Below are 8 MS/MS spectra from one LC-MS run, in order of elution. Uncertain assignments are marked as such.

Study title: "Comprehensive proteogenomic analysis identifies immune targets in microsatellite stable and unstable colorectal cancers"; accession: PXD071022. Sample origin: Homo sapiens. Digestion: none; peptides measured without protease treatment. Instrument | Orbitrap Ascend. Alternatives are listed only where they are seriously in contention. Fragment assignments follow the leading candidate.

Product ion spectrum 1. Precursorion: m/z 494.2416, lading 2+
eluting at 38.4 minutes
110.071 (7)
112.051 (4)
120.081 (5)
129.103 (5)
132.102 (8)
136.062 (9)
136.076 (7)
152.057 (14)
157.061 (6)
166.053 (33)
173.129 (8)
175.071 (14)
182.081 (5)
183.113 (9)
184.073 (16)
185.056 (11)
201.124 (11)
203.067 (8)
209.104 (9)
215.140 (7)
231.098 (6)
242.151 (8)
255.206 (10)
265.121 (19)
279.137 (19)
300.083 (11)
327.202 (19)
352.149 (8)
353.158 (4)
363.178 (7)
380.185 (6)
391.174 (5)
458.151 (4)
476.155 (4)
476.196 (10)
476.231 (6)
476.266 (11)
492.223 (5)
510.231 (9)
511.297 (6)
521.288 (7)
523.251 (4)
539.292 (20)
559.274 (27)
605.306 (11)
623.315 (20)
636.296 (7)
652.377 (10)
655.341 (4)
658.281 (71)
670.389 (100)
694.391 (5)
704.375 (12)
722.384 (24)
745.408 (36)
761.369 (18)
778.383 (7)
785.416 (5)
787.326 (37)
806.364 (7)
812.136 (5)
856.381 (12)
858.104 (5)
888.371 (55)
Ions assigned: y1+ = 132.102; a2+ = 175.071; b2-H2O+ = 185.056; b2+ = 203.067; y2-H2O+ = 215.140; b3-H2O+ = 300.083; internal PRSPT = 539.292; y6-H2O+ = 652.377; b6+ = 658.281; y6+ = 670.389; y7+ = 785.416; b8+ = 856.381
Leading candidate: DSDPRSPTL
Probability correct: 0.85
Could also be: something else [0.15]
Modified residues: none
Molecular formula: C40H66N12O17
Explained intensity: 31%
Cleavages seen: 4 of 8

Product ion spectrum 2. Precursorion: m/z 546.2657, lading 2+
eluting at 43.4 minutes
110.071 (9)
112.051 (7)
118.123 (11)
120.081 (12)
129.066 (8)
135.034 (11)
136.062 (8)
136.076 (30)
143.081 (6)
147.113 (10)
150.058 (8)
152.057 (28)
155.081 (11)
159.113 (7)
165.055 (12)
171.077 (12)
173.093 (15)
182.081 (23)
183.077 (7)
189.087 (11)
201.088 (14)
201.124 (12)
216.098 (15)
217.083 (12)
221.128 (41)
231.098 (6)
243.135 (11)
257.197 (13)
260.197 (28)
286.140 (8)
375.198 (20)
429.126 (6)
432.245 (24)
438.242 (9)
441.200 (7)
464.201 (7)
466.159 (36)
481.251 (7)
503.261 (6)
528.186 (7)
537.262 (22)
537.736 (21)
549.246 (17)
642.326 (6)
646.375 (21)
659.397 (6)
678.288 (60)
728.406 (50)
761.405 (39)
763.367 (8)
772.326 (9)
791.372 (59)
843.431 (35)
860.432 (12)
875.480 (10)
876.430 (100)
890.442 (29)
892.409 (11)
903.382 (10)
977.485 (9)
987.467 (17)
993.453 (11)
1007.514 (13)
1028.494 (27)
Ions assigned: y1+ = 147.113; b2+ = 216.098; y2+ = 260.197; internal IGD = 286.140; b4-NH3+ = 429.126; y4+ = 432.245; prec-H2O++ = 537.262; y6+ = 646.375; y7+ = 761.405; y8+ = 876.430; y9+ = 977.485
Leading candidate: NTDDTIGDLK
Probability correct: 0.99
Modified residues: none
Molecular formula: C44H74N12O20
Explained intensity: 25%
Cleavages seen: 7 of 9

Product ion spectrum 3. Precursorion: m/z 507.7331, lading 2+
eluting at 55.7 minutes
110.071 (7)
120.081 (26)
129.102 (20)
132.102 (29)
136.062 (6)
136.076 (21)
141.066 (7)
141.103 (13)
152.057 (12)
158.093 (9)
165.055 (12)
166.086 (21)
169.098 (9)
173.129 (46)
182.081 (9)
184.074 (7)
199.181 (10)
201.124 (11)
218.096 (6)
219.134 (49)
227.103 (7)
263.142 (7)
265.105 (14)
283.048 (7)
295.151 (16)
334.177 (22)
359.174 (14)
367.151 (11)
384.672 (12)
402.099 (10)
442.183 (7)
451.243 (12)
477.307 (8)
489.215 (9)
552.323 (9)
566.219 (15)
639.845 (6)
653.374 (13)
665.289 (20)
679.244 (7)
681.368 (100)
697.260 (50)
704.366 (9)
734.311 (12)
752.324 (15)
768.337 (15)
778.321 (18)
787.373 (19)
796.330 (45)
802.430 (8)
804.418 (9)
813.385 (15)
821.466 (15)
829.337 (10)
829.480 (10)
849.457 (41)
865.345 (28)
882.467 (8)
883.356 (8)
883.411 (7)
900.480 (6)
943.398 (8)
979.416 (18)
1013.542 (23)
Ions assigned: no ion series assigned
Leading candidate: no reliable match

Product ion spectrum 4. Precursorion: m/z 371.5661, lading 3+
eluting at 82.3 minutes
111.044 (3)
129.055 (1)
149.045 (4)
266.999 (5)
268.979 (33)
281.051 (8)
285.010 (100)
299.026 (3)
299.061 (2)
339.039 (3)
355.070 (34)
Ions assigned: no ion series assigned
Leading candidate: no confident match

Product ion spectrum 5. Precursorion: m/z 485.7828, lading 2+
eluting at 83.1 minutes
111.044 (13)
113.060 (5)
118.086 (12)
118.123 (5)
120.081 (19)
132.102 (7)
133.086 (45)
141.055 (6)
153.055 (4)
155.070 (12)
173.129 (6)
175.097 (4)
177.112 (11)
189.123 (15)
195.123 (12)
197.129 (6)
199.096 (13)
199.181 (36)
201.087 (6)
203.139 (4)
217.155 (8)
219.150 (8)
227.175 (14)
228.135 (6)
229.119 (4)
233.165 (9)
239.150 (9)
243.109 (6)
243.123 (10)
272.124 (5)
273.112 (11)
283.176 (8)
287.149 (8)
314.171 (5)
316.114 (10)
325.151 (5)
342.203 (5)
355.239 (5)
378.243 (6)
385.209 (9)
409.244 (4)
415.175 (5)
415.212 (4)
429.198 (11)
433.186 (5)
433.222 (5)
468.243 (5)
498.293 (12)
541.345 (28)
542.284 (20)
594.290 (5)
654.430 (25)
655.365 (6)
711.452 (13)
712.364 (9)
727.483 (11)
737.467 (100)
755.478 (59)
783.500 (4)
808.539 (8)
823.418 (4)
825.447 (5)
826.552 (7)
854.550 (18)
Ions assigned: y1+ = 118.086; a2+ = 199.181; b2+ = 227.175; y2-H2O+ = 228.135; y2-NH3+ = 229.119; b4-H2O+ = 409.244; b5+ = 498.293
Leading candidate: LLAEALNQV
Probability correct: 0.65
Could also be: something else [0.35]

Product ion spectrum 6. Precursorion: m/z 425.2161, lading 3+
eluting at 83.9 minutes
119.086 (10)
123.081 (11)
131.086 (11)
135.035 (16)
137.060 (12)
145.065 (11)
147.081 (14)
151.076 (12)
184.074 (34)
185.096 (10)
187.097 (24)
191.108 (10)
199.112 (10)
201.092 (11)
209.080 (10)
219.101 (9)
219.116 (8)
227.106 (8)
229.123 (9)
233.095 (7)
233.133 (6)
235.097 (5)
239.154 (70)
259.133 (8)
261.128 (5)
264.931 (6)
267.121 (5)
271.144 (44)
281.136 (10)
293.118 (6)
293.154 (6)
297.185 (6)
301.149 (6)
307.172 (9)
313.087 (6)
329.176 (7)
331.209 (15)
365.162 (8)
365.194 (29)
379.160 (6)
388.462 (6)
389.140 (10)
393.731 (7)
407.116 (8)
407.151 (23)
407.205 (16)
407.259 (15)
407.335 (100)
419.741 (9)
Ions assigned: no ion series assigned
Leading candidate: no reliable match

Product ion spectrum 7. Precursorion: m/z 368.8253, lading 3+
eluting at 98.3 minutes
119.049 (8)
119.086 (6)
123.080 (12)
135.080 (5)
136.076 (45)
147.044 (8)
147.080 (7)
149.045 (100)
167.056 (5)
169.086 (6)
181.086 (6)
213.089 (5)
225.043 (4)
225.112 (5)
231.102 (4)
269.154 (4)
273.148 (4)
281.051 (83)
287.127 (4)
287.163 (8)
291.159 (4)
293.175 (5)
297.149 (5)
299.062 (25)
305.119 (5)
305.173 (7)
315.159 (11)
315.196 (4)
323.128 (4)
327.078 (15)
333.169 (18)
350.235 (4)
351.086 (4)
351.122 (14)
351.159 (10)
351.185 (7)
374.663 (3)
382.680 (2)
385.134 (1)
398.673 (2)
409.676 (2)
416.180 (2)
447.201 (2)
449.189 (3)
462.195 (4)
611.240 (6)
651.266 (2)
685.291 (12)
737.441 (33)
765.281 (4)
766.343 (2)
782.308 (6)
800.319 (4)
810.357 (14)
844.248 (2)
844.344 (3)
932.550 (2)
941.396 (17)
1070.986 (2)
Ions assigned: no ion series assigned
Leading candidate: none found

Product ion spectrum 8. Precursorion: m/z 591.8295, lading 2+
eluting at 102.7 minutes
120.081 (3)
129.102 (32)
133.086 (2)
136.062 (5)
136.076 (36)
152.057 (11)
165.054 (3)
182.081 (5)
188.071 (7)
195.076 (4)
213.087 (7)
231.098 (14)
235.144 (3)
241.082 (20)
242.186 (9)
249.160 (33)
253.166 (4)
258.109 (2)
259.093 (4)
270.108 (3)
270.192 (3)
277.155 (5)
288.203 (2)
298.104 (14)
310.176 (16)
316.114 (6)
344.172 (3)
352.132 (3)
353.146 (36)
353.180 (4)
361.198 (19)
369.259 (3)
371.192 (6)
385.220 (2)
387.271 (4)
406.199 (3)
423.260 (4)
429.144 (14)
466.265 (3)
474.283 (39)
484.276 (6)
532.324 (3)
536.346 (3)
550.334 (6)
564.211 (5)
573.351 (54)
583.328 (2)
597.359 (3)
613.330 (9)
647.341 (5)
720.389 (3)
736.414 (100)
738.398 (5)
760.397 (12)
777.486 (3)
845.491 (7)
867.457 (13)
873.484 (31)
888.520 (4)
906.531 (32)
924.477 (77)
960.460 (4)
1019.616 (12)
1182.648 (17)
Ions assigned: immonium F = 120.081; immonium Y = 136.076; y1+ = 182.081; b2-NH3+ = 253.166; b2+ = 270.192; y4-NH3++ = 277.155; y2+ = 310.176; b3+ = 385.220; y3+ = 423.260; b5+ = 613.330; b6+ = 760.397; a7+ = 845.491; b7+ = 873.484; prec+ = 1182.648
Leading candidate: RLDLDFLKY
Probability correct: 0.90
Modified residues: none
Molecular formula: C56H87N13O15
Explained intensity: 19%
Cleavages seen: 6 of 8
Another precursor seems to contribute: EEGMYVLRW/2 at m/z 591.78, with b2+ = 259.093; b3+ = 316.114; y2+ = 361.198; y3+ = 474.283; y4+ = 573.351; y5+ = 736.414; y6+ = 867.457; y7+ = 924.477